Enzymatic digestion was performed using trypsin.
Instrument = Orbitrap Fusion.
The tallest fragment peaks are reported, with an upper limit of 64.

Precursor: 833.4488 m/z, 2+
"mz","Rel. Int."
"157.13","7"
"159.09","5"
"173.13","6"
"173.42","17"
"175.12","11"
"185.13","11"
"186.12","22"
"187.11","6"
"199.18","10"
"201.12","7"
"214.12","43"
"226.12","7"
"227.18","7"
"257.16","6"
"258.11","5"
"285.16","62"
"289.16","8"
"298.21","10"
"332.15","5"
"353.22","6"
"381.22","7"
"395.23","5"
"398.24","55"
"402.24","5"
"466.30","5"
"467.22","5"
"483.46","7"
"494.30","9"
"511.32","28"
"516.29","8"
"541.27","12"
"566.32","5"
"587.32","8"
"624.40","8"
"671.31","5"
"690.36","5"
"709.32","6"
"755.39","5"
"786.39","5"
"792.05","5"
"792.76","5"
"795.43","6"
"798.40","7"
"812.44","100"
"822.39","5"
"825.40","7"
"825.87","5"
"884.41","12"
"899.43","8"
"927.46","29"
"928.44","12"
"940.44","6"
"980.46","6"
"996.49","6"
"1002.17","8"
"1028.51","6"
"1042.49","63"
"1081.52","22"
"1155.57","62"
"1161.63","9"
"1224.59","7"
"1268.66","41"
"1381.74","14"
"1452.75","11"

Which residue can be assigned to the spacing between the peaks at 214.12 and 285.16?
The spacing of 71.04 matches alanine (A), whose residue mass is 71.04.

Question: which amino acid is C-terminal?
Residue: arginine (R).

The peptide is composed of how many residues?
It has 15 residues.

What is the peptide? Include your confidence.
NVALLIDDPQANINR - 0.99

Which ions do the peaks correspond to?
157.13: int. AL-CO
175.12: y1
185.13: int. AL
186.12: a2
199.18: int. LL-CO
214.12: b2
226.12: int. PQ
227.18: int. LL
285.16: b3
289.16: y2
298.21: int. ALL
381.22: b4-NH3
398.24: b4
402.24: y3
494.30: b5-NH3
511.32: b5
516.29: y4
587.32: y5
624.40: b6
812.44: y7
927.46: y8
1042.49: y9
1155.57: y10
1268.66: y11
1381.74: y12